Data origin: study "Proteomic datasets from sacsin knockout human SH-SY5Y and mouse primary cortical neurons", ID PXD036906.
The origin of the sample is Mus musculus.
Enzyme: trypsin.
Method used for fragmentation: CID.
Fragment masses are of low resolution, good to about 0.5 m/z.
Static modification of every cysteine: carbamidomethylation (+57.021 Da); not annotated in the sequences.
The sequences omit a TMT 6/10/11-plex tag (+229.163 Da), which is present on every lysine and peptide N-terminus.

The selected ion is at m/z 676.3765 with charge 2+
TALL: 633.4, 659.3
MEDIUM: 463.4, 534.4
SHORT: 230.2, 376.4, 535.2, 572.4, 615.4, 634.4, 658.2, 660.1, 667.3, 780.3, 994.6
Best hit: QVDESSTK [very likely, 90%]
Mods: only the fixed ones | Formula: C51[13C]8H100N12[15N]2O21 | Mass error: -0.9 ppm | Backbone bonds with an ion: 3 of 7 | Measured neutral mass: 1350.738 Da | Residues the ladder does not order: V2-D3, E4-T7
Peak labels:
376.4,y1
780.3,y5
994.6,y7
572.4,b3
633.4,y4-18